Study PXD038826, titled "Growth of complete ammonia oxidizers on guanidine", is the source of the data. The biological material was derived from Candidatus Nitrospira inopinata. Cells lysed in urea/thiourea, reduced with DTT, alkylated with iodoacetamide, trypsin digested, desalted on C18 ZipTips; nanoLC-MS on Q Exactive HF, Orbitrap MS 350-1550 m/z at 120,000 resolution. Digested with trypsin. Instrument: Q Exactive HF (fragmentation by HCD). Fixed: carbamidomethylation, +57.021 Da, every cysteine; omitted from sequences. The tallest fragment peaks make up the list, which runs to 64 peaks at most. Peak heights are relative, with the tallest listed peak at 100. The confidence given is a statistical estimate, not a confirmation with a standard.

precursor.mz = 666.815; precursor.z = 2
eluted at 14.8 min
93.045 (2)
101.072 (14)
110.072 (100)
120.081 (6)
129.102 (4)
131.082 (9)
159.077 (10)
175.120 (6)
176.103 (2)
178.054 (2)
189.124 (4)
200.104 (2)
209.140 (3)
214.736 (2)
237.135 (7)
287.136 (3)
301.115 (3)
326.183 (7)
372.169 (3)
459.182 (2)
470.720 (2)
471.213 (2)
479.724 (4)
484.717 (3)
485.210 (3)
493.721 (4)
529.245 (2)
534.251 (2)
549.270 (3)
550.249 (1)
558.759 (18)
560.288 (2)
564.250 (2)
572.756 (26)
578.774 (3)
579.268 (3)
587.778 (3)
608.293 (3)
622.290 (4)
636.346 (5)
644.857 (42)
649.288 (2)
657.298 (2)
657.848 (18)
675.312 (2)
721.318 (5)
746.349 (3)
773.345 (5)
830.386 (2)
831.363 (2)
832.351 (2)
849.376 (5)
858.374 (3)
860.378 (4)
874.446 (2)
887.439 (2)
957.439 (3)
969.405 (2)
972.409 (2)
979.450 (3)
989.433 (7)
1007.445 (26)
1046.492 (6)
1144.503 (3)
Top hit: SAQGDKADSFHVA
How sure: 0.99
Alternative assignments: none close
PTMs: none
Chemical formula: C56H85N17O21
Theoretical neutral mass: 1331.6106 Da
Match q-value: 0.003
Protein: Short chain amide porin (NITINOP_2921, A0A0S4KUZ2)
Residues: 418-430
Taxon: Candidatus Nitrospira
Order not fixed by the main ion series: S1-A2, G4-D5
Peak annotations:
  101.07 imm. Q
  110.07 imm. H
  120.08 imm. F
  131.08 a2
  159.08 b2
  189.12 y2
  200.10 AQ internal
  209.14 HV-CO internal
  237.14 HV internal
  287.14 b3
  301.12 QGD internal
  326.18 y3
  372.17 SFH internal
  459.18 b5
  560.29 y5
  572.76 b11 2+
  578.77 y11-H2O 2+
  579.27 y11-NH3 2+
  587.78 y11 2+
  622.29 b12 2+
  657.30 y6-H2O
  675.31 y6
  746.35 y7
  773.35 b8
  860.38 b9
  874.45 y8
  979.45 a10
  989.43 b10-H2O
  1007.45 b10
  1046.49 y10
  1144.50 b11